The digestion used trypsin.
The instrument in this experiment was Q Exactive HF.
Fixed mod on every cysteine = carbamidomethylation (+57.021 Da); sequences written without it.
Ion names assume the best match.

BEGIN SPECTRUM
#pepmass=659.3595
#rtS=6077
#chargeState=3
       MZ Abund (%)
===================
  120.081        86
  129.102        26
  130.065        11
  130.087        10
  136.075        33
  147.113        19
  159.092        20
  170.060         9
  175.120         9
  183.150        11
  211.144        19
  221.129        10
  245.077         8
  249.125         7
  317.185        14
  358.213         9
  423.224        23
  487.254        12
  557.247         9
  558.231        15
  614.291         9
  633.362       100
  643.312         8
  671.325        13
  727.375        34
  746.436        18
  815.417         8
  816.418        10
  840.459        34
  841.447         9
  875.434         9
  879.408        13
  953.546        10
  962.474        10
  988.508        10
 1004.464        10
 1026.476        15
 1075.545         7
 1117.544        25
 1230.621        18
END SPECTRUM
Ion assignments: y1 +K 147.113 | y3 +FE 423.224 | y5 +PL 633.362 | y5(2+) 317.185 | y6 +I 746.436 | b2 +IP 211.144 | b8 988.508 | b9 +E 1117.544 | b10 +L 1230.621 | y1-H2O 129.102 | y1-NH3 130.087 | a2 183.150 | internal-ED 245.077 | internal-PLF 358.213 | internal-PLFE 487.254 | F immonium 120.081 | Y immonium 136.075
Call: IPKELYEDELIPLFEK - 90%
Formula: C94H146N18O28 | Precursor mass error: +0.6 ppm | Cleavages seen: 7 of 15 | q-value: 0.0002 | Observed mass: 1975.057 Da | Order not shown by the fragments: I1-P2, K3-D8, P12-L13, F14-E15